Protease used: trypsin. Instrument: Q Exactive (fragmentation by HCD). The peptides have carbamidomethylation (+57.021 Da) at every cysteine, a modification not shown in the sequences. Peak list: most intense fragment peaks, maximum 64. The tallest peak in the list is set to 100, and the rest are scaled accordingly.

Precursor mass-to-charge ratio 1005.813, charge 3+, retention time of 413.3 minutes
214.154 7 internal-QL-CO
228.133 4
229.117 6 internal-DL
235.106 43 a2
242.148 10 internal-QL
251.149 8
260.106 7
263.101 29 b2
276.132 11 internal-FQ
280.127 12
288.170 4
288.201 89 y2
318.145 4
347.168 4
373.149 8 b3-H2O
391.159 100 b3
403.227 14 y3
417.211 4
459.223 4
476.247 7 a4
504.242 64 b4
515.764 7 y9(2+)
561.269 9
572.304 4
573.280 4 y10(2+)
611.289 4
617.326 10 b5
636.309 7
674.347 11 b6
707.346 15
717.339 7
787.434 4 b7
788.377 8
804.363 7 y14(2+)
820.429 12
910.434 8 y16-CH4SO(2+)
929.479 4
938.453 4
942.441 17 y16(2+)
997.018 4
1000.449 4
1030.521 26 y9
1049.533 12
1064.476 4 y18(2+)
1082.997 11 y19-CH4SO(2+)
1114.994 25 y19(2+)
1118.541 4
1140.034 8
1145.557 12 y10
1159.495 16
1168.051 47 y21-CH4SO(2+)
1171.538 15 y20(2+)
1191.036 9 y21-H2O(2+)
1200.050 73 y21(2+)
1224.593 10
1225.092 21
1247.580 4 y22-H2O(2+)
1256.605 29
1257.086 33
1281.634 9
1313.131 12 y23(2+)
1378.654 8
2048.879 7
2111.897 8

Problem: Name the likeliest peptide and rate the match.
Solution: DFQLIGITEDYLSLM[Oxidation]DDGGEIRDDLR, firm

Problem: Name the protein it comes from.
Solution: Eukaryotic translation initiation factor 5A (TRIADDRAFT_27257, B3RZU6, Trichoplax adhaerens), residues 87 to 112.

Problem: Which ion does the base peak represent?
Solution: The peak at m/z 391.159 is b3: the first 3 residues (DFQ), charge 1+.

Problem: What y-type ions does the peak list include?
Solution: y2, y3, y9, y10, y14, y16, y18, y19, y20, y21 and y23.

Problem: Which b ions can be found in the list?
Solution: b2, b3, b4, b5, b6 and b7.